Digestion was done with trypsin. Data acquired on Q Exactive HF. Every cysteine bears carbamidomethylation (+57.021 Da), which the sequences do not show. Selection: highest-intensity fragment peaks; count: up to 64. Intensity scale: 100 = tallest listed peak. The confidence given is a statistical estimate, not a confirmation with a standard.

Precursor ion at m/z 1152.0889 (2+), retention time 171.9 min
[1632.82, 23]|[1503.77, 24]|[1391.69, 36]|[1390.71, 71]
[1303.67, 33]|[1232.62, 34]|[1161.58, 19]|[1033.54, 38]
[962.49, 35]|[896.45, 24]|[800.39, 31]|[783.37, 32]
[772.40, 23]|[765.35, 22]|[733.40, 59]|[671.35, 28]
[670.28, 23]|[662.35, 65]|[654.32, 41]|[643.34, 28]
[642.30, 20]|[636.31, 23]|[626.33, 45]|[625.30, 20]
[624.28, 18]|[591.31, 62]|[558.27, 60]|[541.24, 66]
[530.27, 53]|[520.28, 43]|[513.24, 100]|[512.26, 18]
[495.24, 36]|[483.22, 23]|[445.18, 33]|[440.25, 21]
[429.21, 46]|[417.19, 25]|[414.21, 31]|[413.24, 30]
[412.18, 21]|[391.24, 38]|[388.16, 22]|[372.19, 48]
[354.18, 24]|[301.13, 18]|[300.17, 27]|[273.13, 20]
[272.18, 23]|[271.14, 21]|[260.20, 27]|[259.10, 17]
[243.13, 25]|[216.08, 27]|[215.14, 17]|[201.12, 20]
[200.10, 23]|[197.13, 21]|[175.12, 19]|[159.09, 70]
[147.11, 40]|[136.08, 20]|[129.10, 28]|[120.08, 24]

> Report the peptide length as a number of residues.
It contains 22 residues.

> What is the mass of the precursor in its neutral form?
2302.163 Da, obtained as 2 × (m/z − 1.00728).

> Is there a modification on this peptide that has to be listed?
No.

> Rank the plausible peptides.
* LGSNWLEISAAQATQAAAEMLK - secure, 99%

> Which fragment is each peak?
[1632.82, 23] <y16>|[1503.77, 24] <y15>|[1391.69, 36] <?>|[1390.71, 71] <y14>
[1303.67, 33] <y13>|[1232.62, 34] <y12>|[1161.58, 19] <y11>|[1033.54, 38] <y10>
[962.49, 35] <y9>|[896.45, 24] <b8-17>|[800.39, 31] <b7>|[783.37, 32] <b7-17>
[772.40, 23] <a7>|[765.35, 22] <?>|[733.40, 59] <y7>|[671.35, 28] <b6>
[670.28, 23] <?>|[662.35, 65] <y6>|[654.32, 41] <b6-17>|[643.34, 28] <y13-18^2+>
[642.30, 20] <?>|[636.31, 23] <?>|[626.33, 45] <?>|[625.30, 20] <?>
[624.28, 18] <?>|[591.31, 62] <y5>|[558.27, 60] <b5>|[541.24, 66] <b5-17>
[530.27, 53] <a5>|[520.28, 43] <y4>|[513.24, 100] <?>|[512.26, 18] <?>
[495.24, 36] <?>|[483.22, 23] <?>|[445.18, 33] <GSNW internal>|[440.25, 21] <?>
[429.21, 46] <WLE internal>|[417.19, 25] <?>|[414.21, 31] <NWL internal>|[413.24, 30] <?>
[412.18, 21] <?>|[391.24, 38] <y3>|[388.16, 22] <SNW internal>|[372.19, 48] <b4>
[354.18, 24] <b4-18>|[301.13, 18] <NW internal>|[300.17, 27] <WL internal>|[273.13, 20] <NW-28 internal>
[272.18, 23] <WL-28 internal>|[271.14, 21] <AAQ internal>|[260.20, 27] <y2>|[259.10, 17] <GSN internal>
[243.13, 25] <LE internal>|[216.08, 27] <?>|[215.14, 17] <LE-28 internal>|[201.12, 20] <IS internal>
[200.10, 23] <AQ internal>|[197.13, 21] <?>|[175.12, 19] <?>|[159.09, 70] <imm(W)>
[147.11, 40] <y1>|[136.08, 20] <?>|[129.10, 28] <y1-18>|[120.08, 24] <?>

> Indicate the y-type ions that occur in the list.
y1, y2, y3, y4, y5, y6, y7, y9, y10, y11, y12, y13, y14, y15 and y16.

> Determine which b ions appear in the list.
b4, b5, b6 and b7.

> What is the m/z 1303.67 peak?
The peak at m/z 1303.67 is the ion y13, which here means the last 13 residues (AAQATQAAAEMLK), charge 1+.

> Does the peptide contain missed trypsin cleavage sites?
Missed sites: 0.